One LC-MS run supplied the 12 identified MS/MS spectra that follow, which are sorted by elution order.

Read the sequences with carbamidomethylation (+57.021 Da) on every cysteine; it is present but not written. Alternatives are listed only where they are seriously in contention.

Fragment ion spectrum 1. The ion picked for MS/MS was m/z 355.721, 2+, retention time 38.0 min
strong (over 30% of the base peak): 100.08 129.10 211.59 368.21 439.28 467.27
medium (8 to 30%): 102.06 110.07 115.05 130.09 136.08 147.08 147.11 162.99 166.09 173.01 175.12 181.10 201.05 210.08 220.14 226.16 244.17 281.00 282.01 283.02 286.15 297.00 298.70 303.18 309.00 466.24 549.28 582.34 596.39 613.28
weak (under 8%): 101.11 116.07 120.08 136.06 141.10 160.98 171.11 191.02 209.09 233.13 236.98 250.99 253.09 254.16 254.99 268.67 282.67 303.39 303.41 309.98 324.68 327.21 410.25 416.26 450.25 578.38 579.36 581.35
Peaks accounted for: 467.27 b5, 129.10 y1-H2O, 439.28 a5, 368.21 b4, 244.17 y2, 147.11 y1, 130.09 y1-NH3, 226.16 y2-H2O, 115.05 b2, 298.70 y5 2+, 596.39 y5, 282.67 b6 2+, 101.11 imm K, 579.36 y5-NH3, 327.21 y6 2+, 450.25 b5-NH3, 410.25 int(GPRV)
Assignment: GGPRVPK [good]
Calculated monoisotopic mass: 709.4235 Da
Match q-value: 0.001

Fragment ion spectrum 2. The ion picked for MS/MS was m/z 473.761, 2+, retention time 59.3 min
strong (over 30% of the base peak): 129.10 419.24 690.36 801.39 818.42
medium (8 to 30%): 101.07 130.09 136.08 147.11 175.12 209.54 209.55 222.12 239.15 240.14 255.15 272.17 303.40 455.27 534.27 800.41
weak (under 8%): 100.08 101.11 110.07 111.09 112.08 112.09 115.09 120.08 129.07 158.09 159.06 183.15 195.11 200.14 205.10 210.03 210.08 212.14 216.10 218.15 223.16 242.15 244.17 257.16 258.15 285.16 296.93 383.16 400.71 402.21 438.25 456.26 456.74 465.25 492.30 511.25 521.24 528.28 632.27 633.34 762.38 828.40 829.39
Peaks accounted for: 690.36 y6, 419.24 y3, 818.42 y7, 801.39 y7-NH3, 175.12 y1, 240.14 b2-NH3, 239.15 b2-H2O, 272.17 y2, 255.15 y2-NH3, 534.27 y4, 800.41 y7-H2O, 101.07 imm Q, 528.28 b5, 633.34 y5, 101.11 a1, 257.16 b2, 120.08 imm F, 465.25 precursor-NH3 2+, 158.09 y1-NH3, 402.21 y3-NH3, 112.09 imm R-NH3, 511.25 b5-NH3, 400.71 y7-H2O 2+, 285.16 int(QGV)
Assignment: KQGVDFPR [firm]
Calculated monoisotopic mass: 945.5032 Da
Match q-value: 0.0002

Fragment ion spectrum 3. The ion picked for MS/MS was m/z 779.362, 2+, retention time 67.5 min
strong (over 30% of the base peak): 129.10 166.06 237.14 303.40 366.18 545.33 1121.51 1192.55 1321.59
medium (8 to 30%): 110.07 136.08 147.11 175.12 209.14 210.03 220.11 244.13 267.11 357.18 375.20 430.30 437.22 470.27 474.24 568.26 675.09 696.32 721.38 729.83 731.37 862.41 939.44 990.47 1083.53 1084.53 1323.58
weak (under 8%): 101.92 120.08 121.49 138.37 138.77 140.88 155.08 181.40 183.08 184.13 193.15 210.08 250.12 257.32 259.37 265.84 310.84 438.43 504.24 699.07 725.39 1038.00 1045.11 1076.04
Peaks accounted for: 237.14 b2, 1321.59 y11, 1192.55 y10, 366.18 b3, 1121.51 y9, 990.47 y8, 110.07 imm H, 175.12 y1, 862.41 y7, 267.11 int(HE), 437.22 b4, 209.14 a2, 375.20 y3, 729.83 y12 2+, 357.18 int(QVE), 731.37 y6, 568.26 b5, 696.32 b6, 504.24 y4
Assignment: VHEAMQMQVEAER [firm]
Calculated monoisotopic mass: 1556.7075 Da
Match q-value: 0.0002

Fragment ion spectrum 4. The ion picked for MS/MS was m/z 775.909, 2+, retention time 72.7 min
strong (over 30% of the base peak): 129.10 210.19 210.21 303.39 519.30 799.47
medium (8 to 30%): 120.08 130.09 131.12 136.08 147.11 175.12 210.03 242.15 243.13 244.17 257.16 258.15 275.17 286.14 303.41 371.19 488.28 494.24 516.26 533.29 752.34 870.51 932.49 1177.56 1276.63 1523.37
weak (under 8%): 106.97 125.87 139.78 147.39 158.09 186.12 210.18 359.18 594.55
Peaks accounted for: 129.10 y1-H2O, 799.47 y7, 258.15 y2-NH3, 275.17 y2, 136.08 imm Y, 752.34 b7, 488.28 y4, 147.11 y1, 257.16 y2-H2O, 130.09 y1-NH3, 1276.63 b12, 870.51 y8, 1177.56 b11
Assignment: KMGSNYAPTINVQK [good]
Calculated monoisotopic mass: 1549.7923 Da
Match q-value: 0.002

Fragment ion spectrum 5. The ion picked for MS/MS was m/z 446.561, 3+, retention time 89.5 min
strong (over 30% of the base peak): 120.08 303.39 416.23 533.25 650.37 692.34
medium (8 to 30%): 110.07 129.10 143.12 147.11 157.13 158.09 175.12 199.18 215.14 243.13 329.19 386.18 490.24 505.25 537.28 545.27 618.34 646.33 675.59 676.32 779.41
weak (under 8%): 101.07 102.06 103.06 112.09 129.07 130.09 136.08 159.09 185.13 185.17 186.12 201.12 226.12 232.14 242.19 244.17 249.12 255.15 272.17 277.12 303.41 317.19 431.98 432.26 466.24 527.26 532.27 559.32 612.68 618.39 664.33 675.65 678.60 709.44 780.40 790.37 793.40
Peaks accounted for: 120.08 imm F, 533.25 b4, 692.34 y6, 416.23 y4, 646.33 b5, 505.25 a4, 545.27 y5, 618.34 a5, 175.12 y1, 386.18 b3, 158.09 y1-NH3, 329.19 y3, 102.06 imm E, 249.12 int(FE-CO), 793.40 b6, 527.26 y5-H2O, 255.15 y2-NH3, 277.12 int(FE), 272.17 y2, 112.09 imm R-NH3
Assignment: DRNFIFESGPR [firm]
Calculated monoisotopic mass: 1336.6524 Da
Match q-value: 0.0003

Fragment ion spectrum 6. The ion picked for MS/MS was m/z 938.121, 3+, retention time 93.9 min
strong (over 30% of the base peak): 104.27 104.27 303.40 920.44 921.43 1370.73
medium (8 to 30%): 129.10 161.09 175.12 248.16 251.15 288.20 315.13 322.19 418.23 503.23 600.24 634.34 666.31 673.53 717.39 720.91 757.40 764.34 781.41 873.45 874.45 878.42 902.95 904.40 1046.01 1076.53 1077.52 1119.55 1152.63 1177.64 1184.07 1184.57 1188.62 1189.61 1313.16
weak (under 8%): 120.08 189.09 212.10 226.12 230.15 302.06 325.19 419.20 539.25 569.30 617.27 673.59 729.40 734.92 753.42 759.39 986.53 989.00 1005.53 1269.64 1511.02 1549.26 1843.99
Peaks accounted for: 1184.57 y22 2+ isotope, 129.10 y1-H2O, 1184.07 y22 2+, 161.09 a2, 315.13 b4-H2O, 248.16 y2, 1119.55 y21 2+, 781.41 y7, 1152.63 y11, 634.34 y6, 902.95 y17 2+, 1046.01 y20 2+, 189.09 b2, 989.00 y19 2+, 120.08 imm F, 230.15 y2-H2O
Assignment: TSSGIEFNTAGHSNQESGKVFGSLETK [good]
Calculated monoisotopic mass: 2811.3311 Da
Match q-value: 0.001

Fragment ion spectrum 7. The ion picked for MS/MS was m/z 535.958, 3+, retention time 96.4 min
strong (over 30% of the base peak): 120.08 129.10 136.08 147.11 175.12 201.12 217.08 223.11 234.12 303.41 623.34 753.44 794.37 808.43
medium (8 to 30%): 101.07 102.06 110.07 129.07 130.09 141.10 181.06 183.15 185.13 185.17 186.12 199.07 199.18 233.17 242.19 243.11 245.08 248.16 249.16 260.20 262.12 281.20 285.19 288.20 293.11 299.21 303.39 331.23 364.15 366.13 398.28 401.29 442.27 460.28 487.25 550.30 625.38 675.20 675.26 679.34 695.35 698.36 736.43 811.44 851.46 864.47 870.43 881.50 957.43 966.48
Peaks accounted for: 136.08 imm Y, 129.10 y1-H2O, 623.34 y5, 147.11 y1, 460.28 y4, 736.43 y6, 260.20 y2, 186.12 b2, 102.06 imm E, 364.15 int(YEA), 130.09 y1-NH3, 398.28 b4, 101.07 imm Q, 331.23 y3, 851.46 y7, 870.43 b8, 281.20 b3-H2O, 966.48 y8, 242.19 y2-H2O, 442.27 y4-H2O, 299.21 b3, 141.10 b3-H2O 2+
Assignment: GKIVNQDDLYEALK [firm]
Calculated monoisotopic mass: 1604.8410 Da
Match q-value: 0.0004

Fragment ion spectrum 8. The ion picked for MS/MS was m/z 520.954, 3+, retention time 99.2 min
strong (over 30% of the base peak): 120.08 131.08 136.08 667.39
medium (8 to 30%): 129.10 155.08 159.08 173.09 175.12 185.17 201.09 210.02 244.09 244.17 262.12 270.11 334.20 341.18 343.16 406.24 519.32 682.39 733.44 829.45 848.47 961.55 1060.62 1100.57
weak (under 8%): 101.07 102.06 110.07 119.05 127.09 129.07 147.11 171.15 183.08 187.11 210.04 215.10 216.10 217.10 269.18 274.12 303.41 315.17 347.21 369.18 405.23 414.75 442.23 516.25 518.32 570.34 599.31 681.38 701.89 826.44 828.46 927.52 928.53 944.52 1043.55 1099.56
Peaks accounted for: 136.08 imm Y, 131.08 a2, 961.55 y8, 848.47 y7, 733.44 y6, 159.08 b2, 244.09 int(GAD), 129.10 y1-H2O, 343.16 int(GADV), 1060.62 y9, 244.17 y2, 216.10 b3, 701.89 y13 2+, 147.11 y1, 944.52 y8-NH3
Assignment: SAGADVVLDGYRIPK [firm]
Calculated monoisotopic mass: 1559.8308 Da
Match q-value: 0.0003

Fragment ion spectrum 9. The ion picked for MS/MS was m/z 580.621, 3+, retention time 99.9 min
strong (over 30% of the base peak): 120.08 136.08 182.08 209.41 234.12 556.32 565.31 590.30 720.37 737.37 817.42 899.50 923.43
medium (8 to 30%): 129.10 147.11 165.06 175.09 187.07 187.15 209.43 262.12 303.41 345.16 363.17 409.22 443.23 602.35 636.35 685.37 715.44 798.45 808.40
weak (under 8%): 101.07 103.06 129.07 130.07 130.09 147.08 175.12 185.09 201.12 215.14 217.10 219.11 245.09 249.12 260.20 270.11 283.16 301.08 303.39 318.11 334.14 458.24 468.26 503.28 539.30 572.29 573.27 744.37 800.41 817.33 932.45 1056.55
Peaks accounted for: 817.42 y7, 120.08 imm F, 720.37 y6, 136.08 imm Y, 590.30 b5, 923.43 b8, 565.31 int(PPRVD), 737.37 b6, 182.08 y1, 409.22 y7 2+, 636.35 int(PPRVDA), 808.40 b7, 443.23 b4, 187.07 int(AD), 932.45 y8, 539.30 int(PRVDA), 572.29 b5-H2O, 334.14 int(FAD), 101.07 imm Q, 468.26 int(PRVD), 573.27 b5-NH3, 744.37 b13 2+, 219.11 int(FA)
Assignment: KGQEFFADPPRVDAY [firm]
Calculated monoisotopic mass: 1738.8315 Da
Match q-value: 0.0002
Probable co-eluting peptide: NFTLEPLGNR (2+, m/z 580.81): 175.12 y1, 262.12 b2, 363.17 b3, 556.32 y5, 685.37 y6, 798.45 y7, 899.50 y8

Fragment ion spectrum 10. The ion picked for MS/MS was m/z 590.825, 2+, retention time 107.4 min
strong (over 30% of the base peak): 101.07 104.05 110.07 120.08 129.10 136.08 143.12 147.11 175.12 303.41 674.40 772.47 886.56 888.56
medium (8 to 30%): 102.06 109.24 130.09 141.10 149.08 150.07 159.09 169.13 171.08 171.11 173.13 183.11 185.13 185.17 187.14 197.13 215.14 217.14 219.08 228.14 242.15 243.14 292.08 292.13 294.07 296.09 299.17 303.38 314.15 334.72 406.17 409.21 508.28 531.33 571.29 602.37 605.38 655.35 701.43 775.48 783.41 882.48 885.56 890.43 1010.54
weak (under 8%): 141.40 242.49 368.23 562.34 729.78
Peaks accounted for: 143.12 a2, 129.10 y1-H2O, 101.07 imm Q, 147.11 y1, 120.08 imm F, 171.11 b2, 130.09 y1-NH3, 299.17 b3, 409.21 y3, 882.48 y7, 1010.54 y8, 783.41 y6, 508.28 y4, 655.35 y5
Assignment: AVQVQFVFDK [firm]
Calculated monoisotopic mass: 1179.6288 Da
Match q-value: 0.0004

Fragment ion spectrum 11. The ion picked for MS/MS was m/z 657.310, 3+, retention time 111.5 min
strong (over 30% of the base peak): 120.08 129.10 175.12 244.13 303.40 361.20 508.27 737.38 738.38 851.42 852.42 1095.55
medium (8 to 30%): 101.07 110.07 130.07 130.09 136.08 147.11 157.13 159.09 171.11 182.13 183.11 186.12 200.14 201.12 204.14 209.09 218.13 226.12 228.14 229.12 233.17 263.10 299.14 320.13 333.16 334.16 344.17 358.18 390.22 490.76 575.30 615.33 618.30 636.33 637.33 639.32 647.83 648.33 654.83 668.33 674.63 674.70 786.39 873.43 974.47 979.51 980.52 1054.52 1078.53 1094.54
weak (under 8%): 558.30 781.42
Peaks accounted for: 129.10 y1-H2O, 120.08 imm F, 204.14 y2, 136.08 imm Y, 226.12 int(GPA), 201.12 a2, 159.09 imm W, 873.43 y9, 786.39 y8, 147.11 y1, 358.18 b3-H2O, 320.13 int(FDG), 229.12 b2, 390.22 y3, 974.47 y10, 615.33 y6, 130.09 y1-NH3, 186.12 y2-H2O, 558.30 y5
Assignment: EVFDGYDGLTSGNGPAWGK [good]
Calculated monoisotopic mass: 1968.8854 Da
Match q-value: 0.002

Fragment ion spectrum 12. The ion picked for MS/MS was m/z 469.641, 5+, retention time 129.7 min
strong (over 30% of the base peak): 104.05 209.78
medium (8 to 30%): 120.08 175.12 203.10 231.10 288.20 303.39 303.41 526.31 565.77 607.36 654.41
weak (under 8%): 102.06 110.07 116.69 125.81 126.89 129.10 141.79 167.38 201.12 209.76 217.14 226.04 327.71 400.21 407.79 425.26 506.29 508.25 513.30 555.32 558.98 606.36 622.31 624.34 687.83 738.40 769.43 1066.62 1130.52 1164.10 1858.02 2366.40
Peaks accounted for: 104.05 imm M, 175.12 y1, 565.77 y9 2+, 526.31 y4, 654.41 y5, 288.20 y2, 102.06 imm E, 769.43 y6, 425.26 y3, 687.83 y11 2+, 1130.52 y9, 622.31 y10 2+, 624.34 b6-NH3, 110.07 imm H, 508.25 y8 2+, 327.71 y5 2+
Assignment: QKIEAAVTEMIDDMDKTHLR [firm]
Calculated monoisotopic mass: 2343.1563 Da
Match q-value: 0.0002

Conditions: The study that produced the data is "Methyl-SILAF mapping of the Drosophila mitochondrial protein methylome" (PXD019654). This one is from Drosophila melanogaster. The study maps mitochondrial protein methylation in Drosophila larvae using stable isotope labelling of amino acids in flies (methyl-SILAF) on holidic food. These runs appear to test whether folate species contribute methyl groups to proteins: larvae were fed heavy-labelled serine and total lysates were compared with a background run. The protein sample was treated with trypsin for digestion. The fragmentation method was HCD.